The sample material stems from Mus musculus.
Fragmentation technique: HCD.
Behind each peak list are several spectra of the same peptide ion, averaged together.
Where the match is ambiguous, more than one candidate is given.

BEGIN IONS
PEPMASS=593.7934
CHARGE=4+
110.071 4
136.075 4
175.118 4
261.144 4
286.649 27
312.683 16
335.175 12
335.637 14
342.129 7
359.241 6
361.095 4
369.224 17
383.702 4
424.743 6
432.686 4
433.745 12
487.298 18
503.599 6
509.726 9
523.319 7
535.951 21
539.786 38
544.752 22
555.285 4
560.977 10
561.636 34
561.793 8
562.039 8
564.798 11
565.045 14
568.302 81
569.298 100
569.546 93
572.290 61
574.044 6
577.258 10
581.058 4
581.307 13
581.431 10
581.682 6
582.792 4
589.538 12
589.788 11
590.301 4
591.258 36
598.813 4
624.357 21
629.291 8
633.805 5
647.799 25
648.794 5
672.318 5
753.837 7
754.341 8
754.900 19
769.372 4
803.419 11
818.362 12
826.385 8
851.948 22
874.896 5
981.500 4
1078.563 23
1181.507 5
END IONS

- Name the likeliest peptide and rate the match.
    (+144.10)-DRSS(+79.97)PPPGYIPDELHQIAR: 85%
  (+144.10)-DRS(+79.97)SPPPGYIPDELHQIAR: 10%
Positional isomers that this scan does not fully resolve.

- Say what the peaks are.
  immonium H at 110.071 | immonium Y at 136.075 | y1 at 175.118 | b4-98^2+ at 286.649 | y5^2+ at 312.683 | b5-98^2+ at 335.175 | b4^2+ at 335.637 | int(PDE) at 342.129 | y3 at 359.241 | y6^2+ at 369.224 | b6-98^2+ at 383.702 | y7-18^2+ at 424.743 | b6^2+ at 432.686 | y7^2+ at 433.745 | y4 at 487.298 | y13^3+ at 503.599 | b8^2+ at 509.726 | y14^3+ at 535.951 | y9^2+ at 539.786 | y15^3+ at 568.302 | precursor-98^4+ at 569.298 | precursor-98^4+ iso1 at 569.546 | b4-98 at 572.290 | precursor-17^4+ at 589.538 | precursor-17^4+ iso1 at 589.788 | b9^2+ at 591.258 | b10-98^2+ at 598.813 | y5 at 624.357 | b15^3+ at 629.291 | b10^2+ at 647.799 | b12^2+ at 753.837 | b12^2+ iso1 at 754.341 | y13^2+ at 754.900 | b13-98^2+ at 769.372 | y14^2+ at 803.419 | b13^2+ at 818.362 | y15^2+ at 851.948 | b14^2+ at 874.896 | y8 at 981.500 | y9 at 1078.563 | b9 at 1181.507

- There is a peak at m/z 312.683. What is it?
  Identity of m/z 312.683: y5^2+ - the last 5 residues (HQIAR), charge 2+.

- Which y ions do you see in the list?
  y1, y3, y4, y5, y6, y7, y8, y9, y13, y14 and y15.

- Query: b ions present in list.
  b4, b6, b8, b9, b10, b12, b13, b14 and b15.